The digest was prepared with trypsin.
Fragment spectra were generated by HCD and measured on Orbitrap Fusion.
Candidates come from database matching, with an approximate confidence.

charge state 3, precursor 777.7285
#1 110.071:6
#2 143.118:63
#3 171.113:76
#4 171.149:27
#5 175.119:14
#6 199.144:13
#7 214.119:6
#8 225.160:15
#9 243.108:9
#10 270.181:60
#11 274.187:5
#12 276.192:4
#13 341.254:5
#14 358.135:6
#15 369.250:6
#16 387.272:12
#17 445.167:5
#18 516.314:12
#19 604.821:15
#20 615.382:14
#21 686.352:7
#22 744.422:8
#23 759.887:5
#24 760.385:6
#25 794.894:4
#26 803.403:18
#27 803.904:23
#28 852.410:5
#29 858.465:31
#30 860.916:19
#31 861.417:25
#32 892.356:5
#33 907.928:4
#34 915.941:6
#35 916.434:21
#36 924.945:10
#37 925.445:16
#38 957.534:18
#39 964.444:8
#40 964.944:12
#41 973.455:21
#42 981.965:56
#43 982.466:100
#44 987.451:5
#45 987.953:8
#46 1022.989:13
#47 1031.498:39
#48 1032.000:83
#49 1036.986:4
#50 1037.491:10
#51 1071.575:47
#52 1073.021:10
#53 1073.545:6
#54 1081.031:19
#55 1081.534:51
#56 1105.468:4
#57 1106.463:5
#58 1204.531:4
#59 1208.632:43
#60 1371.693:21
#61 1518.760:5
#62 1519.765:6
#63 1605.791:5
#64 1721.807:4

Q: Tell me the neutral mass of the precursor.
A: Computed: 2330.164 Da. Method: (m/z − 1.00728) × 3.

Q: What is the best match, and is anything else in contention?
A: AVVVNQDSFYHNVNEVELVR (prob. 99%)

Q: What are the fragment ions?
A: 175.12 -> y1, 274.19 -> y2, 387.27 -> y3, 516.31 -> y4, 615.38 -> y5, 744.42 -> y6, 858.47 -> y7, 957.53 -> y8, 1071.58 -> y9, 1208.63 -> y10, 604.82 -> y10++, 1371.69 -> y11, 686.35 -> y11++, 1518.76 -> y12, 759.89 -> y12++, 1605.79 -> y13, 803.40 -> y13++, 860.92 -> y14++, 924.95 -> y15++, 981.97 -> y16++, 1031.50 -> y17++, 1081.03 -> y18++, 171.11 -> b2, 270.18 -> b3, 369.25 -> b4, 794.89 -> y13-NH3++, 852.41 -> y14-NH3++, 915.94 -> y15-H2O++, 916.43 -> y15-NH3++, 973.46 -> y16-NH3++, 1022.99 -> y17-NH3++, 964.44 -> b17-NH3++, 143.12 -> a2, 341.25 -> a4, 171.15 -> internal-VV-CO, 199.14 -> internal-VV, 214.12 -> internal-VN, 243.11 -> internal-NQ, 358.14 -> internal-NQD, 445.17 -> internal-NQDS, 110.07 -> Imm-H, 760.39 -> y12++ 13C, 803.90 -> y13++ 13C, 861.42 -> y14++ 13C, 925.45 -> y15++ 13C, 964.94 -> b17-NH3++ 13C, 982.47 -> y16++ 13C, 1032.00 -> y17++ 13C, 1519.77 -> y12 13C

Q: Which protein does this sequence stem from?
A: Uridine kinase-like protein 3 (UKL3, Q8VYB2), residues 73 to 92; it is shared, with other genes numbering 4.